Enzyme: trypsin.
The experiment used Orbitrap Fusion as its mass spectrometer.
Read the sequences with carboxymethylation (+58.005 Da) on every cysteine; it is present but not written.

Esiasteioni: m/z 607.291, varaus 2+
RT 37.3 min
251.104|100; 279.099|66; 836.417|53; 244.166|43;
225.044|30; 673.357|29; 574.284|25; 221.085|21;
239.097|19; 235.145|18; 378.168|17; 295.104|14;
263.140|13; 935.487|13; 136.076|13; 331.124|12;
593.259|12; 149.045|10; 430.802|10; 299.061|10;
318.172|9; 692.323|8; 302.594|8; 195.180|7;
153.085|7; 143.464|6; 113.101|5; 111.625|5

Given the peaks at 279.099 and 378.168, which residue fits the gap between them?
A difference of 99.069 is observed; it matches valine (V), residue mass 99.068.

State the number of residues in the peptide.
10 residues long.

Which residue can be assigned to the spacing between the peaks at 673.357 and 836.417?
With a residue mass of 163.063, tyrosine (Y) matches the gap of 163.060.

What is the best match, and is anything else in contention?
DYVYVSQDPK
Match probability: 0.99

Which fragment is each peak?
immonium Y 136.076; int. YV-CO 235.145; y2 244.166; a2 251.104; int. YV 263.140; b2 279.099; int. SQD 331.124; b3 378.168; y5 574.284; y6 673.357; y7 836.417; y8 935.487